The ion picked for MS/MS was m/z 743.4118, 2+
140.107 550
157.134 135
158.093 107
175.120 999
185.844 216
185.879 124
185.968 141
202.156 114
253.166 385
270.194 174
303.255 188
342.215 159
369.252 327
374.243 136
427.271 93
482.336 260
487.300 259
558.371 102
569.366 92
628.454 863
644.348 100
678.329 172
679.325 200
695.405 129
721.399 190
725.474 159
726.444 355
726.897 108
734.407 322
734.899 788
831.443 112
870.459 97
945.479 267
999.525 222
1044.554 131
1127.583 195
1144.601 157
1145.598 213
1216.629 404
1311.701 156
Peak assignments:
158.09: y1-17
175.12: y1
253.17: b2-17
270.19: b2
342.22: y2-17
487.30: y3
734.41: parent-18^2+
734.90: parent-17^2+
831.44: y6
945.48: y7
999.53: b9
1044.55: y8
1127.58: b10
1145.60: y9
1216.63: y10
1311.70: b11
Putative IDs:
- IRATVNSQEQK(prop)R - 90%
Elemental formula: C61H108N22O21
Theoretical neutral mass: 1484.8059 Da
Precursor error: +2.1 ppm
Backbone bonds with an ion: 8 of 11
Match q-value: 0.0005
Neutral mass: 1484.809 Da

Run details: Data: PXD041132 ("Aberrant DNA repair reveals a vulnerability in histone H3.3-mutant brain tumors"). Sample origin: Homo sapiens. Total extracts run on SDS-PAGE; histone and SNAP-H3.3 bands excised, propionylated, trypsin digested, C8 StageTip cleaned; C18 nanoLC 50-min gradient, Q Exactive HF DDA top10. Conditions of this sample: strain: U2OS; material: cells (histone gel bands from total extract). The proteins were cleaved with trypsin. Fragmentation by HCD; spectra measured on Q Exactive HF.